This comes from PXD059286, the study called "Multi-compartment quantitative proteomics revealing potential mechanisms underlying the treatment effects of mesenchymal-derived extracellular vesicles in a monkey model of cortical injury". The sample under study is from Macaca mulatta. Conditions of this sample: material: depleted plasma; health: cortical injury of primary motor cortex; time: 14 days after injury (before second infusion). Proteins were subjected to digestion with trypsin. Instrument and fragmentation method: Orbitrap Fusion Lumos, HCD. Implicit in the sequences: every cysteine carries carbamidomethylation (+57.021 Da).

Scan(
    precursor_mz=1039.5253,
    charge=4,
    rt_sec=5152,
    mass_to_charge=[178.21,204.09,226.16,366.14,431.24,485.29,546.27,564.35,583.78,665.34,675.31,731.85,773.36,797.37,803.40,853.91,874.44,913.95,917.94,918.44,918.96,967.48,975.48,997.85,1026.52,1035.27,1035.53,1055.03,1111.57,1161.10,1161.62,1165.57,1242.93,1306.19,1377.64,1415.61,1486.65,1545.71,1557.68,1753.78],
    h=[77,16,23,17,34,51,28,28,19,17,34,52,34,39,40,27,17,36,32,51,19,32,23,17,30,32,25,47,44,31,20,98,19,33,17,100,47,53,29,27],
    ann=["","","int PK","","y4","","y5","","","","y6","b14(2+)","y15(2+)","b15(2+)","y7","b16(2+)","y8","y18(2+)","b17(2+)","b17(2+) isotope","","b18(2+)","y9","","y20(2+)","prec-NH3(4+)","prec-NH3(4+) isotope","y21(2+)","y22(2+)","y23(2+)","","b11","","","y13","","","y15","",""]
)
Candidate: ARVHVSEEGAEPEAMLQVLGPKPALPAGTEDTAKEDAANR
Probability: 0.90
PTMs: none
Elemental formula: C176H288N52O62S
Calculated mass: 4154.0702 Da
Error: +0.4 ppm
Neutral mass: 4154.072 Da
Order not shown by the fragments: A1-E11, P12-A14, P21-K22, P23-L25, P26-A27, G28-D31, A37-R40
Likely co-fragmented peptide: NPDPVAAPYCYTMDPNVR (2+, m/z 1040.47): 485.29 (y4), 1415.61 (y11), 1486.65 (y12), 1557.68 (y13)